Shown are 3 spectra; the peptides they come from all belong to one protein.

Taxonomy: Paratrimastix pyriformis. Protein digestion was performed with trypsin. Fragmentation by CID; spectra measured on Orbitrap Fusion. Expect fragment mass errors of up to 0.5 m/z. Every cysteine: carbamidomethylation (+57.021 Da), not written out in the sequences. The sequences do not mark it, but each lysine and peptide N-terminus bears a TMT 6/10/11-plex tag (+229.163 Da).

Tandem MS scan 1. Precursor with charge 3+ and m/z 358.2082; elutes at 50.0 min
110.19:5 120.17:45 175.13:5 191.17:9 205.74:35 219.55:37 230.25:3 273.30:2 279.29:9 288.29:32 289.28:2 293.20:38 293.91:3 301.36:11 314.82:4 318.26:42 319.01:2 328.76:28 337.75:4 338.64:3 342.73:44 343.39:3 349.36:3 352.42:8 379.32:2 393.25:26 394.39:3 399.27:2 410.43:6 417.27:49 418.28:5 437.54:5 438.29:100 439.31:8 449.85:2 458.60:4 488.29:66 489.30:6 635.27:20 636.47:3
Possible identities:
* AHFAELR: almost certain, 99%
Identified fragments:
110.19 5 immonium H
120.17 45 immonium F
175.13 5 y1
191.17 9 ?
205.74 35 ?
219.55 37 ?
230.25 3 ?
273.30 2 a1
279.29 9 ?
288.29 32 y2
289.28 2 ?
293.20 38 b3 2+
293.91 3 ?
301.36 11 b1
314.82 4 ?
318.26 42 y5 2+
319.01 2 ?
328.76 28 b4 2+
337.75 4 ?
338.64 3 ?
342.73 44 ?
343.39 3 ?
349.36 3 ?
352.42 8 precursor-H2O 3+
379.32 2 ?
393.25 26 b5 2+
394.39 3 ?
399.27 2 y3-H2O
410.43 6 ?
417.27 49 y3
418.28 5 y3 isotope
437.54 5 ?
438.29 100 b2
439.31 8 b2 isotope
449.85 2 b6 2+
458.60 4 ?
488.29 66 y4
489.30 6 y4 isotope
635.27 20 y5
636.47 3 y5 isotope

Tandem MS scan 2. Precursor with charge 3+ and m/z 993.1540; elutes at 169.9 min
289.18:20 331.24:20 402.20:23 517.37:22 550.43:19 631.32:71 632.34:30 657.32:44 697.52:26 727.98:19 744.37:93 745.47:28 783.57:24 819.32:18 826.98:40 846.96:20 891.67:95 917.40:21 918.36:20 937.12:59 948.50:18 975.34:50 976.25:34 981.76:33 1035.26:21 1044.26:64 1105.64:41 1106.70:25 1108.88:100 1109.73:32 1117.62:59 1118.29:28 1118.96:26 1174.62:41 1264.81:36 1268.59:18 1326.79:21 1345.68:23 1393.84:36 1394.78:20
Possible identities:
* TPDNPYSLFEGDSGYITFLNDLNR: almost certain, 99%
Identified fragments:
289.18 20 y2
331.24 20 b1
402.20 23 y3
517.37 22 y4
550.43 19 ?
631.32 71 y5
632.34 30 y5 isotope
657.32 44 b4
697.52 26 b10 2+
727.98 19 ?
744.37 93 y6
745.47 28 y6 isotope
783.57 24 b12 2+
819.32 18 ?
826.98 40 b13 2+
846.96 20 ?
891.67 95 y7
917.40 21 b6
918.36 20 ?
937.12 59 b15 2+
948.50 18 ?
975.34 50 ?
976.25 34 ?
981.76 33 ?
1035.26 21 b17-H2O 2+
1044.26 64 b17 2+
1105.64 41 y9
1106.70 25 y9 isotope
1108.88 100 b18-H2O 2+
1109.73 32 ?
1117.62 59 b8 or b18 2+
1118.29 28 ?
1118.96 26 ?
1174.62 41 ?
1264.81 36 b9
1268.59 18 y10
1326.79 21 ?
1345.68 23 ?
1393.84 36 b10
1394.78 20 b10 isotope

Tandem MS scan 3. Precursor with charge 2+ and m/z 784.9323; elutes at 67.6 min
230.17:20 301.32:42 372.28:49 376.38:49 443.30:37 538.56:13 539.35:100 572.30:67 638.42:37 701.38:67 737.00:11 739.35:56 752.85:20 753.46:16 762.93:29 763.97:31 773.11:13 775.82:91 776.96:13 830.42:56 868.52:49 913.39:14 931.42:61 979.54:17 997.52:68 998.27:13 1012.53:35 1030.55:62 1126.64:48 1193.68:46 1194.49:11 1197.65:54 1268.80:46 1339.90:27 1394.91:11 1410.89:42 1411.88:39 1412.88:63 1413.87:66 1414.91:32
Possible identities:
* AAAEEETVYK: almost certain, 99%
Identified fragments:
230.17 20 ?
301.32 42 b1
372.28 49 b2
376.38 49 y1
443.30 37 b3
538.56 13 ?
539.35 100 y2
572.30 67 b4
638.42 37 y3
701.38 67 b5
737.00 11 ?
739.35 56 y4
752.85 20 ?
753.46 16 ?
762.93 29 ?
763.97 31 ?
773.11 13 ?
775.82 91 precursor-H2O 2+
776.96 13 ?
830.42 56 b6
868.52 49 y5
913.39 14 b7-H2O
931.42 61 b7
979.54 17 y6-H2O
997.52 68 y6
998.27 13 ?
1012.53 35 b8-H2O
1030.55 62 b8
1126.64 48 y7
1193.68 46 b9
1194.49 11 b9 isotope
1197.65 54 y8
1268.80 46 y9
1339.90 27 ?
1394.91 11 ?
1410.89 42 ?
1411.88 39 ?
1412.88 63 ?
1413.87 66 ?
1414.91 32 ?

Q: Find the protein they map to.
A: PH domain-containing protein (PAPYR_4123, A0ABQ8UKJ0).